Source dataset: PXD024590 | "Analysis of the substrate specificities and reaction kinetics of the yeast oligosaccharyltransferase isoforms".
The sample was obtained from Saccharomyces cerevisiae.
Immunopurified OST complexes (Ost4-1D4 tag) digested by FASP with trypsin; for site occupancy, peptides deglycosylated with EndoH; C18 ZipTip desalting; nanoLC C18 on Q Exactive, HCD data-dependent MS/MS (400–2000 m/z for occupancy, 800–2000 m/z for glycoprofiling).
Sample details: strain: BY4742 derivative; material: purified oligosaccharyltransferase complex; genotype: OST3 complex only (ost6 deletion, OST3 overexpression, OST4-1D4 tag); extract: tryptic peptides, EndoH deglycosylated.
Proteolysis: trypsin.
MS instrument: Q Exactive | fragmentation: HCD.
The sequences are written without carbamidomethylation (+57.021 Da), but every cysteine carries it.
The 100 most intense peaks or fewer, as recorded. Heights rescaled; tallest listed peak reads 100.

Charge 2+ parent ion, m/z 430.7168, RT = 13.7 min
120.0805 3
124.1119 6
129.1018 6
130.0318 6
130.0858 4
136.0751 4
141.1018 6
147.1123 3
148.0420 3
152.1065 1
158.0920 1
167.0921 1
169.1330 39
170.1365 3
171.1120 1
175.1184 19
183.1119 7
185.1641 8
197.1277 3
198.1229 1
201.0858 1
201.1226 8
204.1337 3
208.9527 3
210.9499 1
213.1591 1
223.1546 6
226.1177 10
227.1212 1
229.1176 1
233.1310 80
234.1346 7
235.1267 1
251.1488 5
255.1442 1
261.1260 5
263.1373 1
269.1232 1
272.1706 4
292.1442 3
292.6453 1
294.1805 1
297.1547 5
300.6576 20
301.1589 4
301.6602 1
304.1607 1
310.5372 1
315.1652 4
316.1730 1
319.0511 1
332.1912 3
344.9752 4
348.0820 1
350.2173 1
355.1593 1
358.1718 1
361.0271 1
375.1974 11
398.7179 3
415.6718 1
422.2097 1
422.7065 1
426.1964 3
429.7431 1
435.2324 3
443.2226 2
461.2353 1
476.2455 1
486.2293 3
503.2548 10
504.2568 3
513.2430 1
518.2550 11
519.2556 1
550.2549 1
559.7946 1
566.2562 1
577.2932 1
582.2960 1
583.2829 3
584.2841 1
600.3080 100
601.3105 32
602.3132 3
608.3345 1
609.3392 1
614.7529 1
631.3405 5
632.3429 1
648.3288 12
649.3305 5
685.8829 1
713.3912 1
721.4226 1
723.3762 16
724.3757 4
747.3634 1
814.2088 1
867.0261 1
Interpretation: M[Oxidation]LPQAER
How sure: secure, 99%
Close rivals: none in contention
PTMs: oxidation on M1; Molecular formula: C35H61N11O12S; Monoisotopic mass: 859.4222 Da; Mass error: -3.6 ppm; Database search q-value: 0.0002; From protein: RNA-binding protein PIN4 (PIN4, P34217)
Peak identities: 175.1184 = y1, 304.1607 = y2, 375.1974 = y3, 503.2548 = y4, 600.3080 = y5, 300.6576 = y5++, 713.3912 = y6, 261.1260 = b2, 158.0920 = y1-NH3, 358.1718 = y3-NH3, 582.2960 = y5-H2O, 583.2829 = y5-NH3, 292.1442 = y5-NH3++, 197.1277 = b2-CH4SO, 294.1805 = b3-CH4SO, 233.1310 = a2, 398.7179 = precursor-CH4SO++, 198.1229 = int. PQ-CO, 201.0858 = int. AE, 226.1177 = int. PQ, 297.1547 = int. PQA, 426.1964 = int. PQAE, 227.1212 = int. PQ 13C, 234.1346 = a2 13C, 292.6453 = y5-NH3++ 13C, 301.1589 = y5++ 13C, 301.6602 = y5++ 13C2, 504.2568 = y4 13C, 584.2841 = y5-NH3 13C, 601.3105 = y5 13C, 602.3132 = y5 13C2